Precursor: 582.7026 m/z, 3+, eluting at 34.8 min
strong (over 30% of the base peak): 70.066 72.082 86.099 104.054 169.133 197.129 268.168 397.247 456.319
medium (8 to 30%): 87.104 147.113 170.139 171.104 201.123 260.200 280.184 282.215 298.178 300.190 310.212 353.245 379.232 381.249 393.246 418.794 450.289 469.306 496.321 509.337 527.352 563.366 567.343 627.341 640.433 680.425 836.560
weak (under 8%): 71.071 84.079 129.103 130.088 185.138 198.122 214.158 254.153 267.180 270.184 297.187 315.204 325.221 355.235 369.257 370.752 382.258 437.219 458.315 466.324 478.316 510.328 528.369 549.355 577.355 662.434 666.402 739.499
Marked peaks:
| m/z | ion |
|---|---|
| 70.07 | imm. P |
| 169.13 | PV-CO internal |
| 456.32 | y4+ |
| 86.10 | imm. L/I |
| 197.13 | PV internal |
| 104.05 | imm. M |
| 72.08 | imm. V |
| 397.25 | PVTV internal |
| 268.17 | GIP internal |
| 310.21 | IPV internal |
| 836.56 | y8+ |
| 527.35 | y5+ |
| 260.20 | y2+ |
| 640.43 | y6+ |
| 298.18 | PVT internal |
| 381.25 | b4+ |
| 201.12 | VT internal |
| 147.11 | y1+ |
| 87.10 | imm. L/I isotope |
| 300.19 | VTV internal |
| 170.14 | PV-CO internal isotope |
| 680.43 | b7+ |
| 418.79 | y8++ |
| 563.37 | b6-H2O+ |
| 739.50 | y7+ |
| 382.26 | b4+ isotope |
| 510.33 | y5-NH3+ |
| 662.43 | b7-H2O+ |
| 71.07 | imm. P isotope |
| 129.10 | y1-H2O+ |
| 84.08 | imm. K-NH3 |
| 130.09 | y1-NH3+ |
Proposed sequence: LGIPVTVVMPVIAPVIK, 0.98
PTMs: none | Molecular formula: C84H148N18O19S | Calculated mass: 1745.0889 Da | Precursor mass error: -1.7 ppm | Share of listed intensity explained: 77% | Cleavages seen: 9 of 16 | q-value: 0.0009 | Protein match: Serine racemase (409058, A0A7M7R311) | Precursor neutral mass: 1745.086 Da

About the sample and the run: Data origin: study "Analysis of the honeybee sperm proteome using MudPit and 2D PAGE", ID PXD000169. organism=Apis mellifera. Sample conditions: material: sperm; time: adult male, 2-3 weeks after emergence; method: MudPIT, strong cation exchange then C18, Agilent QTOF. Digested with trypsin.